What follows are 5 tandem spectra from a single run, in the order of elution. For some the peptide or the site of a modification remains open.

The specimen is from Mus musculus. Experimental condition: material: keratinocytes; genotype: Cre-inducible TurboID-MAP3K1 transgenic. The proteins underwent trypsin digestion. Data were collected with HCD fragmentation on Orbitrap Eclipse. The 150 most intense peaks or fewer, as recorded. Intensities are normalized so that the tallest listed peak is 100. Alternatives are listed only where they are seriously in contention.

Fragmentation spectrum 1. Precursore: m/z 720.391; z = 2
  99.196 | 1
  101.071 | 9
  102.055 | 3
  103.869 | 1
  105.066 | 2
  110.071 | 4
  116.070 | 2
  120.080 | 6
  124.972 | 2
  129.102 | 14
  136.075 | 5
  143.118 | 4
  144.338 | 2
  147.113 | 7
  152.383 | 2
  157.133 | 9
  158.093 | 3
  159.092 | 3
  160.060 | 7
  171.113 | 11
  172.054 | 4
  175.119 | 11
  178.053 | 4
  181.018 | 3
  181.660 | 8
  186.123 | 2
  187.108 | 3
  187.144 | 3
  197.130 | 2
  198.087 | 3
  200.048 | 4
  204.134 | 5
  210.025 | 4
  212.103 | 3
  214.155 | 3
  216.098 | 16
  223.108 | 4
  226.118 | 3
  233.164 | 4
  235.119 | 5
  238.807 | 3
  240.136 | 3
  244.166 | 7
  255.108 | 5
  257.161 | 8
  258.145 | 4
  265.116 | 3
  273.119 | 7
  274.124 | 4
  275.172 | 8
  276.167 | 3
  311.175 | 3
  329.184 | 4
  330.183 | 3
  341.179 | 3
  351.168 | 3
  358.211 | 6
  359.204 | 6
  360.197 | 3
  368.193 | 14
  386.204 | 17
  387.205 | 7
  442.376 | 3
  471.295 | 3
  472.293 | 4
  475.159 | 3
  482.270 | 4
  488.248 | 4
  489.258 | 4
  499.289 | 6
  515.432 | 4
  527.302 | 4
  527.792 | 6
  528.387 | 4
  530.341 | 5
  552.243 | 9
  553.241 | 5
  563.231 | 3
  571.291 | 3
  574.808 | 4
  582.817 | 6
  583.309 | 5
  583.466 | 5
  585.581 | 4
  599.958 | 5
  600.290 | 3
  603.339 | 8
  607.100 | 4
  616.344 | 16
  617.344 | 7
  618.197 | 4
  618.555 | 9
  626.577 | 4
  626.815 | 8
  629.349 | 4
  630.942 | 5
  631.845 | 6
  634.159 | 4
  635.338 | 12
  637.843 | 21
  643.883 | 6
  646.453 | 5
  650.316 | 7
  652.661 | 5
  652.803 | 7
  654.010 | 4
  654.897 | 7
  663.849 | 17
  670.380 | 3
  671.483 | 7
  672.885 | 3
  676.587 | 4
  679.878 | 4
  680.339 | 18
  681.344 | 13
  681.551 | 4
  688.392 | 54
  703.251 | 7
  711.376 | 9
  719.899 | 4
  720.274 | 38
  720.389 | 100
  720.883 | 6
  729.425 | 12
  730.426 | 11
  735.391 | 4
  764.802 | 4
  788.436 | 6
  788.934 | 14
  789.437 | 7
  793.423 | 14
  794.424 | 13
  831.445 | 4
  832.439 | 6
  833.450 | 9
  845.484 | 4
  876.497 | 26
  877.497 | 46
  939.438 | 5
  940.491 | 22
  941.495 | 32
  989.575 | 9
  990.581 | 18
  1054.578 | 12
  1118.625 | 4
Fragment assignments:
175.119 → y1 +R
276.167 → y2 +T
552.243 → y4 +EM(ox)
680.339 → y5 +K
793.423 → y6 +I
940.491 → y7 +F
171.113 → b2 +LG
258.145 → b3 +S
386.204 → b4 +Q
499.289 → b5 +I
158.093 → y1-17
359.204 → y3-64
488.248 → y4-64
616.344 → y5-64
729.425 → y6-64
876.497 → y7-64
989.575 → y8-64
240.136 → b3-18
368.193 → b4-18
143.118 → a2
358.211 → a4
471.295 → a5
711.376 → prec-17^2
101.071 → Imm-Q
102.055 → Imm-E
120.080 → Imm-F
387.205 → b4 iso1
617.344 → y5-64 iso1
681.344 → y5 iso1
730.426 → y6-64 iso1
794.424 → y6 iso1
877.497 → y7-64 iso1
941.495 → y7 iso1
990.581 → y8-64 iso1
Proposed peptide: LGSQIFIKEM(ox)TR as its M+1 isotope
Confidence: 99%
PTMs: oxidation on M10
Theoretical neutral mass: 1437.7650 Da
Bonds covered: 9 of 11
Neutral mass: 1438.767 Da (M+1 peak)

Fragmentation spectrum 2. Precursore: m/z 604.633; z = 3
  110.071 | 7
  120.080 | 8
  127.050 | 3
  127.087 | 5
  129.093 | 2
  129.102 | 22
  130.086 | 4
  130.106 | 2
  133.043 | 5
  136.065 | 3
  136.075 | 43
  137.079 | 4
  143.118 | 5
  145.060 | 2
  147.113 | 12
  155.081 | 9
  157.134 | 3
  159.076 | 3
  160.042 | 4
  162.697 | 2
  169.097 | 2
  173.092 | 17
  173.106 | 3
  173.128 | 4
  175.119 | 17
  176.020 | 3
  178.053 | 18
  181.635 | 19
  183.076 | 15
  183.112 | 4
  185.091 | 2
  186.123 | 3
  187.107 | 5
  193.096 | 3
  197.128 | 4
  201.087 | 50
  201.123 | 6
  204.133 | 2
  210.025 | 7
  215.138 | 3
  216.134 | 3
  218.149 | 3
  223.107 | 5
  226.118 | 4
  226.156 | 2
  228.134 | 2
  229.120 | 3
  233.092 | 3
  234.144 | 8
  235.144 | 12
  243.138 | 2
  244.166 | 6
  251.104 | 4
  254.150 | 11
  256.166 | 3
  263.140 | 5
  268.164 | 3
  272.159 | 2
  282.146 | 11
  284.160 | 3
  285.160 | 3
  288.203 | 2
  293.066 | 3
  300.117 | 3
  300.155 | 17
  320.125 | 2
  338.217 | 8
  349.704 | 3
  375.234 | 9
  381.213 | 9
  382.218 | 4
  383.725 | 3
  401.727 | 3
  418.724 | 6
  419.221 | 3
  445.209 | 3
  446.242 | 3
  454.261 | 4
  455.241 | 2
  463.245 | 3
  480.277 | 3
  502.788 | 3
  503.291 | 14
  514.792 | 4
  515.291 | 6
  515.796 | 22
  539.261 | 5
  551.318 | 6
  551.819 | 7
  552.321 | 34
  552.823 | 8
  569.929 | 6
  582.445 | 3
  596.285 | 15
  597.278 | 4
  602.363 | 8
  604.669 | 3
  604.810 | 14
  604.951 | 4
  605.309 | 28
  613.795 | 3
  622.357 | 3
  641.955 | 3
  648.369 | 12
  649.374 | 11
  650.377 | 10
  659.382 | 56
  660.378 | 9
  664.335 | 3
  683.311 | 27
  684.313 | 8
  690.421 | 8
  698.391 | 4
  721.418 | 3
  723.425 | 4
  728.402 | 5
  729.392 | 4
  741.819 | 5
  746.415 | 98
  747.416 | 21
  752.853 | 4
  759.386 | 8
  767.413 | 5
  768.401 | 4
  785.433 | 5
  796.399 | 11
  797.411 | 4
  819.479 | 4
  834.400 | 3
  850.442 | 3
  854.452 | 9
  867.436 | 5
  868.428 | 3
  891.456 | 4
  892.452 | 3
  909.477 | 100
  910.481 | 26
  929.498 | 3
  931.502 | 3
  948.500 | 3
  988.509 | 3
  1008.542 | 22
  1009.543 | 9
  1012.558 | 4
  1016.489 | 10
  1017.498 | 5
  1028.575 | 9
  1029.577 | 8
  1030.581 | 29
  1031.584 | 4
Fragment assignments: -
Proposed peptide: no reliable match
Neutral mass: 1810.877 Da

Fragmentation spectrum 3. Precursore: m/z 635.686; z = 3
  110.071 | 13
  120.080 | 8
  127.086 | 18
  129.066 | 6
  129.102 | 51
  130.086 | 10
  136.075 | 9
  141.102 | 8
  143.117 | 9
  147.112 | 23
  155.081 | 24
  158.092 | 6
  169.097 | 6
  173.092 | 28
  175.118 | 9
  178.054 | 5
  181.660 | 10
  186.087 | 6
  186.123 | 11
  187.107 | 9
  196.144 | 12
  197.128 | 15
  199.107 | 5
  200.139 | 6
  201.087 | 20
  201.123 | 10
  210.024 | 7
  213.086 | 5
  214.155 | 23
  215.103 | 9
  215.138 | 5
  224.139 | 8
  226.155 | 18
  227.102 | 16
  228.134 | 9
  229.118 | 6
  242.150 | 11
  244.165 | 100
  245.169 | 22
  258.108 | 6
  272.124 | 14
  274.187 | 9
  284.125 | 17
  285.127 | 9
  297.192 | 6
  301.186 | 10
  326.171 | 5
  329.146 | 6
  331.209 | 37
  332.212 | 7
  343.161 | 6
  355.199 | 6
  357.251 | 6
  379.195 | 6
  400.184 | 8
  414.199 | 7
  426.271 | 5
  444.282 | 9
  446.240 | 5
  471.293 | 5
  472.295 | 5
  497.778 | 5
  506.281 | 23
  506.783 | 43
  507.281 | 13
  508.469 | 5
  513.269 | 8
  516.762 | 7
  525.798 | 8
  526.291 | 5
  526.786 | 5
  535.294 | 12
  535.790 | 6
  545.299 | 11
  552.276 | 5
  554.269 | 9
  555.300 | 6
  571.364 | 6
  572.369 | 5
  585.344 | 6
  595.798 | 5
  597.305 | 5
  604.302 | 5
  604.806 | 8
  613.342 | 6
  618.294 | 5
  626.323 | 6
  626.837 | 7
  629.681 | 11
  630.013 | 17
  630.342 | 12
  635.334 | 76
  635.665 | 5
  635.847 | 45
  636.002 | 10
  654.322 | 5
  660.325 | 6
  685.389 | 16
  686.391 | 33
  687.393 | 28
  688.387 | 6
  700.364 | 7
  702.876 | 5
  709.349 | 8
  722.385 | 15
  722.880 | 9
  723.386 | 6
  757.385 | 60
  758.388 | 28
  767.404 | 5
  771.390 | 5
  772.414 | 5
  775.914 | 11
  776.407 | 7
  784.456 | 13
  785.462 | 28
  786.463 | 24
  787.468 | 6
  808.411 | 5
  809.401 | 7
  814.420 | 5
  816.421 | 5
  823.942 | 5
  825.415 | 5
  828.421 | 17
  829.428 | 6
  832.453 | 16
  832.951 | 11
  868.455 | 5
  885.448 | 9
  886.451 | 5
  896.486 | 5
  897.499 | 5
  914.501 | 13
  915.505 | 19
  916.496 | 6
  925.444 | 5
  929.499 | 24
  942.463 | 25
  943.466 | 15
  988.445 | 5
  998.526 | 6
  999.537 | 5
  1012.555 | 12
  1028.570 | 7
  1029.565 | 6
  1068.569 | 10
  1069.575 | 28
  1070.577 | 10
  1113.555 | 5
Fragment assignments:
147.112 → y1 +K
244.165 → y2 +P
444.282 → y4 +VT
525.798 → y9^2
775.914 → y13^2
832.453 → y14^2 +I
555.300 → y14^3
242.150 → b2 +QI
129.102 → y1-18
130.086 → y1-17
226.155 → y2-18
426.271 → y4-18
702.876 → y12-17^2
767.404 → y13-17^2
823.942 → y14-17^2
224.139 → b2-18
709.349 → b6-18
516.762 → b8-17^2
552.276 → b9-17^2
722.385 → b12-18^2
772.414 → b13-17^2
214.155 → a2
629.681 → prec-18^3
630.013 → prec-17^3
110.071 → Imm-H
245.169 → y2 iso1
630.342 → prec-17^3 iso1
722.880 → b12-18^2 iso1
723.386 → b12-18^2 iso2
832.951 → y14^2 iso1
Proposed peptide: QIIEQDKH(cam)ALLDVTPK
Confidence: 30%
Neutral mass: 1904.036 Da

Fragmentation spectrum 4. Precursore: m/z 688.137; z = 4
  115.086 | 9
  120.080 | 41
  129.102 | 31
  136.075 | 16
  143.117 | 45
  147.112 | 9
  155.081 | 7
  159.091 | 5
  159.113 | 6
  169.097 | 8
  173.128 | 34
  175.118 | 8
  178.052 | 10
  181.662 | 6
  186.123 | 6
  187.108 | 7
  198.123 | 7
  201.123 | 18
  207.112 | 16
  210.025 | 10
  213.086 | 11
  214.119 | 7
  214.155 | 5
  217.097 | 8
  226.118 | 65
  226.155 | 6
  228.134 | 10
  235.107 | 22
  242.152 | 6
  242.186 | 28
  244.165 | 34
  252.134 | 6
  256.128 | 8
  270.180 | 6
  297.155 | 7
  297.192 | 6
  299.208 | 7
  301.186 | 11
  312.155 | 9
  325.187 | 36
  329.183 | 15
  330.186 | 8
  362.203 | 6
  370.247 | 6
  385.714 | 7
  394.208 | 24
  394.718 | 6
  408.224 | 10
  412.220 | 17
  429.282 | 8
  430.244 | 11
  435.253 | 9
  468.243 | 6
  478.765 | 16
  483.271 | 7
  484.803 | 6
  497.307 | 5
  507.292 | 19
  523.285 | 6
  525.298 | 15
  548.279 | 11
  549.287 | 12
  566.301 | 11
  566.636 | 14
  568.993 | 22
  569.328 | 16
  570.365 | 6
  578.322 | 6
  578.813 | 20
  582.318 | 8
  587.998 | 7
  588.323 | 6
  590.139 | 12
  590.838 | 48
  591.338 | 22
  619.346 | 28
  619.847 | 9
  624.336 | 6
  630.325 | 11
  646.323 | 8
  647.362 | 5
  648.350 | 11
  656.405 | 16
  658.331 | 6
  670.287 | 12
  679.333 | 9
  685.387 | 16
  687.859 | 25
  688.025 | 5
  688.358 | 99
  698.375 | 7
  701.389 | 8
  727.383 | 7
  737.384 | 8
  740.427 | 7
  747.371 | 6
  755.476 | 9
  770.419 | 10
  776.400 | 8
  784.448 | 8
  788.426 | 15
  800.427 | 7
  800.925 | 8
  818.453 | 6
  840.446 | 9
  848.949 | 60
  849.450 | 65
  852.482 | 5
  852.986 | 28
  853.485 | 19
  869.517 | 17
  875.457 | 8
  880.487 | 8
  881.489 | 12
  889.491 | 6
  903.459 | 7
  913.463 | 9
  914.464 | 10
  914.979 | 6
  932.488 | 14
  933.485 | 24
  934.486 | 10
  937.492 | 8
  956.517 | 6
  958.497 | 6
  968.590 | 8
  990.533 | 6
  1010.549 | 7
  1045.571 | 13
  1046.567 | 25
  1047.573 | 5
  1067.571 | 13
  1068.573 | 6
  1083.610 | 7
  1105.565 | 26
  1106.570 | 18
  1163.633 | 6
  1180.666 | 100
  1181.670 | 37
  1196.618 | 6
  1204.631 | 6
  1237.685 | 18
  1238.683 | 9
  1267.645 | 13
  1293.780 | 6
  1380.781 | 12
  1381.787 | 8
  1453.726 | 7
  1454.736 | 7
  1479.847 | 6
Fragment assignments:
147.112 → y1 +K
244.165 → y2 +P
301.186 → y3 +G
429.282 → y4 +K
656.405 → y6 +NL
755.476 → y7 +V
869.517 → y8 +N
968.590 → y9 +V
484.803 → y9^2
1083.610 → y10 +D
1180.666 → y11 +P
590.838 → y11^2
1380.781 → y13 +SI
1479.847 → y14 +V
740.427 → y14^2
852.986 → y16^2 +PQ
568.993 → y16^3
299.208 → b2 +(cam)-IK
370.247 → b3 +A
701.389 → b6 +PSF
788.426 → b7 +S
394.718 → b7^2
1045.571 → b10 +VSA
523.285 → b10^2
685.387 → b13^2 +PQV
129.102 → y1-18
226.155 → y2-18
852.482 → y8-17
1163.633 → y11-17
582.318 → y11-17^2
770.419 → b7-18
385.714 → b7-18^2
435.253 → b8-18^2
956.517 → b9-18
478.765 → b9-18^2
932.488 → b18-17^2
143.117 → a1
256.128 → internal-APS
297.155 → internal-APQ
297.192 → internal-KAP
312.155 → internal-PDV
325.187 → internal-PQV
412.220 → internal-PQVS
525.298 → internal-PQVSI
120.080 → Imm-F
569.328 → y16^3 iso1
591.338 → y11^2 iso1
853.485 → y16^2 iso1
1181.670 → y11 iso1
1381.787 → y13 iso1
Proposed peptide: (cam)-IKAPSFSVSAPQVSIPDVNVNLKGPK
Confidence: 50%
Competing matches: IK(cam)APSFSVSAPQVSIPDVNVNLKGPK, probability 10%
Localization is not certain.
Neutral mass: 2748.519 Da

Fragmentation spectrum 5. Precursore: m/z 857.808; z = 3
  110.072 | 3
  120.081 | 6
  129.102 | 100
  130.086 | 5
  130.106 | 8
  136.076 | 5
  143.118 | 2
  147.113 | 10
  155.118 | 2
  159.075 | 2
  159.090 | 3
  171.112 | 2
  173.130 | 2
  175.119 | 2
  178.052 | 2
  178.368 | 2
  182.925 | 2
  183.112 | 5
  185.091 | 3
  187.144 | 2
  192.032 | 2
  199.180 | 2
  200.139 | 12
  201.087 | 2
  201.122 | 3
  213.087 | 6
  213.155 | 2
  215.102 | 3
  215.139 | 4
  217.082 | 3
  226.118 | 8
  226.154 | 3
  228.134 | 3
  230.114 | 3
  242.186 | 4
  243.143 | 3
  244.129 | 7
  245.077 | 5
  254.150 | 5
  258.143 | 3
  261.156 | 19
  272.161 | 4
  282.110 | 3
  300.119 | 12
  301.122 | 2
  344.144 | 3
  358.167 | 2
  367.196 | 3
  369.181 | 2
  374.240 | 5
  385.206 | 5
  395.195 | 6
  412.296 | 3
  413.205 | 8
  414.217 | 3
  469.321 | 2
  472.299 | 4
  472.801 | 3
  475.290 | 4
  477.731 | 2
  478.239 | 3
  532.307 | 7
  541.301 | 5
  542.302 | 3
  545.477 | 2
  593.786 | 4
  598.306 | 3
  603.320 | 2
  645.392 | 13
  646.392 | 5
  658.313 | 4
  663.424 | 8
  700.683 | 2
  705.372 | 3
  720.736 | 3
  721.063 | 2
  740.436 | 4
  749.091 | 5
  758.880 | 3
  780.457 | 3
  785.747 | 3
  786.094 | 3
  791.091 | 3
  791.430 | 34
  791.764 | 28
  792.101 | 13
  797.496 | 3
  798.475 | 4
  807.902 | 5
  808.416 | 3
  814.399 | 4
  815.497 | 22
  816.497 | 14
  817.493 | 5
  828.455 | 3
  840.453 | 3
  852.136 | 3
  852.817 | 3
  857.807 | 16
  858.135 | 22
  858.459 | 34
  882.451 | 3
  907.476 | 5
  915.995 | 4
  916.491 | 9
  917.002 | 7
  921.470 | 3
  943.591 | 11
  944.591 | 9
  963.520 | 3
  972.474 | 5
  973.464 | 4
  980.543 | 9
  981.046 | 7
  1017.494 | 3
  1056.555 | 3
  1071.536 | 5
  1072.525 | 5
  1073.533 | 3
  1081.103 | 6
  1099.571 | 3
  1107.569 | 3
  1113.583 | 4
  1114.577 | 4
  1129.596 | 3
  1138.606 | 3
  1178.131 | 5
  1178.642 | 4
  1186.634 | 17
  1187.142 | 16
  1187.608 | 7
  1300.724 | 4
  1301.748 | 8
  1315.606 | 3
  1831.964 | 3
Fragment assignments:
147.113 → y1 +K
261.156 → y2 +N
374.240 → y3 +L
475.290 → y4 +T
532.307 → y5 +G
645.392 → y6 +L
815.497 → y8 +GI
943.591 → y9 +K
472.299 → y9^2
915.995 → y18^2
791.091 → y23^3
200.139 → b2 +AK
740.436 → b7
814.399 → b16^2
963.520 → b19^2 +KGI
129.102 → y1-18
130.086 → y1-17
243.143 → y2-18
244.129 → y2-17
258.143 → y5-17^2
797.496 → y8-18
798.475 → y8-17
907.476 → y18-17^2
183.112 → b2-17
395.195 → b4-17
254.150 → internal-LGT-18
272.161 → internal-LGT
282.110 → internal-PDS-18
300.119 → internal-PDS
344.144 → internal-VDE
413.205 → internal-PDSL
541.301 → internal-PDSLK
130.106 → y1-18 iso1
301.122 → internal-PDS iso1
472.801 → y9^2 iso1
542.302 → internal-PDSLK iso1
646.392 → y6 iso1
791.430 → y23^3 iso1
791.764 → y23^3 iso2
792.101 → y23^3 iso3
816.497 → y8 iso1
817.493 → y8 iso2
916.491 → y18^2 iso1
944.591 → y9 iso1
Proposed peptide: AKPDSLKGSESAVDELKGILGTLNK as its M+1 isotope
Confidence: 90%
PTMs: none
Theoretical neutral mass: 2569.3963 Da
Bonds covered: 10 of 24
Neutral mass: 2570.402 Da (M+1 peak)